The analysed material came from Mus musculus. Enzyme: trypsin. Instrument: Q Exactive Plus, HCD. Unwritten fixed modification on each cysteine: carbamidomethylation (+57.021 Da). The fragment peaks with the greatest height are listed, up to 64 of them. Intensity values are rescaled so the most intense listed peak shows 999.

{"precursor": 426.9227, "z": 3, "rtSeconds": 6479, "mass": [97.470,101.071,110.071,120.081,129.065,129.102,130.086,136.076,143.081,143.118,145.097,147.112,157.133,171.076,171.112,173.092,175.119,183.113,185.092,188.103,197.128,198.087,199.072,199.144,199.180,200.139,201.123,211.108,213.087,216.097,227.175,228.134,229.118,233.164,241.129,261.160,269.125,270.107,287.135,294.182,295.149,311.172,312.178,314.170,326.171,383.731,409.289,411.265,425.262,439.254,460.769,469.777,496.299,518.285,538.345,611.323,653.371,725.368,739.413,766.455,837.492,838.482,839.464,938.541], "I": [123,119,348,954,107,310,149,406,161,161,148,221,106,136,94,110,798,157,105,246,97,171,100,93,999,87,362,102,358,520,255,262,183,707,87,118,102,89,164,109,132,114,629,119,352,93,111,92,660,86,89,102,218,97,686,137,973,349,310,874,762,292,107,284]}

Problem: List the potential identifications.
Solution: ILNTALDLLHR [near certain, 99%]

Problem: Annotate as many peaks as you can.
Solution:
110.071,H immonium
145.097,internal TA-CO
173.092,internal TA
175.119,y1
188.103,internal NT-CO
198.087,internal NT-H2O
199.180,a2
200.139,internal LN-CO
201.123,internal LD-CO
216.097,internal NT
227.175,b2
228.134,internal LN
229.118,internal LD
261.160,y4-NH3^2
269.125,internal NTA-H2O
287.135,internal NTA
295.149,y2-NH3
312.178,y2
383.731,y6^2
425.262,y3
460.769,y8-H2O^2
469.777,y8^2
518.285,y9-NH3^2
538.345,y4
653.371,y5
766.455,y6
837.492,y7
938.541,y8

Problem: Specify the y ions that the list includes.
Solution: y1, y2, y3, y4, y5, y6, y7 and y8.

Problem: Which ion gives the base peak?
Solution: m/z 199.180, ion a2, the first 2 residues (IL), charge 1+, minus CO.